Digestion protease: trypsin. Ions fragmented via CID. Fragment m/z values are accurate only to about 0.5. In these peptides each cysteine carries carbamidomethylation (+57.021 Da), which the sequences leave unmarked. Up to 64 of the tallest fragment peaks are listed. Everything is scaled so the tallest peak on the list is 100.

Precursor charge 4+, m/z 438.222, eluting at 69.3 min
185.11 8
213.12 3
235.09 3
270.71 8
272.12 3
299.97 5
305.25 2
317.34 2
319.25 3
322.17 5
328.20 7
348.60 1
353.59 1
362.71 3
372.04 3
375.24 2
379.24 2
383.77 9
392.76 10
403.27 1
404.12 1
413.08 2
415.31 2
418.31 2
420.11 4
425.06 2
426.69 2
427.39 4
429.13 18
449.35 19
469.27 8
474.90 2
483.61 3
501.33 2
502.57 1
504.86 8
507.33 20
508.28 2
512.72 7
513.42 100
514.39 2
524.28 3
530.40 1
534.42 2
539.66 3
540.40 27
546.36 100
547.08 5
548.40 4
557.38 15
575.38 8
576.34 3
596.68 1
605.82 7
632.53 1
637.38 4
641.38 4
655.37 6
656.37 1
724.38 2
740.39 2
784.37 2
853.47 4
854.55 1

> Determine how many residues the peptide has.
Residue count: 14.

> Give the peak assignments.
185.11 -> y1+ | 322.17 -> y2+ | 469.27 -> y3+ | 540.40 -> y4+ | 270.71 -> y4++ | 655.37 -> y5+ | 328.20 -> y5++ | 392.76 -> y6++ | 449.35 -> y7++ | 557.38 -> y9++ | 513.42 -> y12+++ | 546.36 -> y13+++ | 213.12 -> b2+ | 362.71 -> b6++ | 853.47 -> b7+ | 427.39 -> b7++ | 605.82 -> b10++ | 641.38 -> b11++ | 507.33 -> y12-H2O+++ | 656.37 -> y5+ 13C | 854.55 -> b7+ 13C

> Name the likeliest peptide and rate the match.
IVR(+10.01)EESELEDAFHR(+10.01)
ID confidence: near certain, 99%

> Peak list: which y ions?
y1, y2, y3, y4, y5, y6, y7, y9, y12 and y13.

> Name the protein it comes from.
Pyruvate carboxylase (pycA, A0A0H3JRU9), residues 173 to 186.